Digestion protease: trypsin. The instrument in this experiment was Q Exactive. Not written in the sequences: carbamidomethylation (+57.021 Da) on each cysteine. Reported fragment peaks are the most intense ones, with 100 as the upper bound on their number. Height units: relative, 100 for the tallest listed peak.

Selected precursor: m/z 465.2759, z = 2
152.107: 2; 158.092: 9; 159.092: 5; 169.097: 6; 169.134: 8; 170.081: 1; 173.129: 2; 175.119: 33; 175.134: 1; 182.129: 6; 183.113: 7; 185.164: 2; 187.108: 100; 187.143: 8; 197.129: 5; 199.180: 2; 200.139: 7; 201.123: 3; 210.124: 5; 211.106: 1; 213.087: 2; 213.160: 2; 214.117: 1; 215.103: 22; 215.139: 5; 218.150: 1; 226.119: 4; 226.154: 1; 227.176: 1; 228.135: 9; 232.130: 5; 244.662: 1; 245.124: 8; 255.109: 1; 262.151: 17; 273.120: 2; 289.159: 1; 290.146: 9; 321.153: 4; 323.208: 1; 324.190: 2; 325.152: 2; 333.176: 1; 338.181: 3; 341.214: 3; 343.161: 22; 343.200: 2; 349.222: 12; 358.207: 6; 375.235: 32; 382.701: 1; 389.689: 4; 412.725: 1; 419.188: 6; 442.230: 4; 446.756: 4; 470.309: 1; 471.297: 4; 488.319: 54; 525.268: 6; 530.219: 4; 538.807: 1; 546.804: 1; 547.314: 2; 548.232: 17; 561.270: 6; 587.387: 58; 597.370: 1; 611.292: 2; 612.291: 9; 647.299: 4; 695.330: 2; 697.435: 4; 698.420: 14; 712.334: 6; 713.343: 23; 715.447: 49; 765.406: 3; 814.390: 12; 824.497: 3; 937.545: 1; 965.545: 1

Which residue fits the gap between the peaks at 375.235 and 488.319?
With a residue mass of 113.084, leucine or isoleucine (L/I) matches the gap of 113.084.

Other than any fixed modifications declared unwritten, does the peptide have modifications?
No, nothing to report.

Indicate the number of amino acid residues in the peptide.
Peptide length = 8 residues.

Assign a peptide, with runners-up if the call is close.
1. DVQVILSR, secure

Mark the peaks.
ion	m/z
y1	175.119
y2	262.151
y3	375.235
y4	488.319
y4++	244.662
y5	587.387
y6	715.447
b2	215.103
b3	343.161
b4	442.230
y1-NH3	158.092
y2-NH3	245.124
y3-NH3	358.207
y4-H2O	470.309
y4-NH3	471.297
y6-H2O	697.435
y6-NH3	698.420
y6-H2O++	349.222
b3-H2O	325.152
a2	187.108
int. LS-CO	173.129
int. LS-H2O	183.113
int. VI-CO	185.164
int. IL-CO	199.180
int. VQ-CO	200.139
int. LS	201.123
int. VI	213.160
int. IL	227.176
int. VQ	228.135

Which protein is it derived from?
Transcription termination/antitermination protein NusA (nusA, A0A0K2GIS2, Nitrospira moscoviensis), residues 191 to 198; the same sequence is also encoded elsewhere (other genes: 1).

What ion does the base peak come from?
Ion a2 is the peak at m/z 187.108: the first 2 residues (DV), charge 1+, minus CO.